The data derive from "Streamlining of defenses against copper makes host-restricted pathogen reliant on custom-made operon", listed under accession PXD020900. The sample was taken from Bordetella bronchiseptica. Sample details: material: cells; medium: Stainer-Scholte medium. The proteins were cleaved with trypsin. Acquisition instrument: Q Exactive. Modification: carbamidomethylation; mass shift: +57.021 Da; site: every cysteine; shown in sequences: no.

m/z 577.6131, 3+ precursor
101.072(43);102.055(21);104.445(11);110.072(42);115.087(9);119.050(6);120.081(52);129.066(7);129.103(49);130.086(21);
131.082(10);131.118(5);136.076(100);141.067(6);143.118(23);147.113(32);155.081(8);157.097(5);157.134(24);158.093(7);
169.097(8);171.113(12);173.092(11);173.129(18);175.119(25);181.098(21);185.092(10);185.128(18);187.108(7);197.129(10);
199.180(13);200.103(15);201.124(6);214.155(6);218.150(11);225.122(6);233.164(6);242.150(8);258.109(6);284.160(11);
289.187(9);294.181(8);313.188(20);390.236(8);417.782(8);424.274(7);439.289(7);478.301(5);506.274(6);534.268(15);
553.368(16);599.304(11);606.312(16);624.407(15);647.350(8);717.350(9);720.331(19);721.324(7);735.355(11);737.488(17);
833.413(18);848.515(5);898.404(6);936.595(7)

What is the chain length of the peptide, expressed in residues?
The peptide is 15 residues long.

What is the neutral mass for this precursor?
1729.817 Da [(m/z − 1.00728) × 3].

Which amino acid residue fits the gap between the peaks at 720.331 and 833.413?
A difference of 113.082 is observed; it matches leucine or isoleucine (L/I), residue mass 113.084.

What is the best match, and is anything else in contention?
ADTRFELYESETAAK - 99%

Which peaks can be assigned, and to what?
immonium E (102.055); immonium F (120.081); y1-H2O (129.103); y1-NH3 (130.086); immonium Y (136.076); y1 (147.113); y4-NH3++ (187.108); y2-NH3 (201.124); y2 (218.150); y3 (289.187); y4 (390.236); internal TRFE (534.268); y6 (606.312); y7-H2O (717.350); b6 (720.331); y7 (735.355); b7 (833.413); y8 (898.404)

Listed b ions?
b6 and b7.

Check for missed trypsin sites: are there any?
1 altogether: after R4.

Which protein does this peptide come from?
Membrane protein (BB2022, A0A0H3LMB2), residues 281 to 295.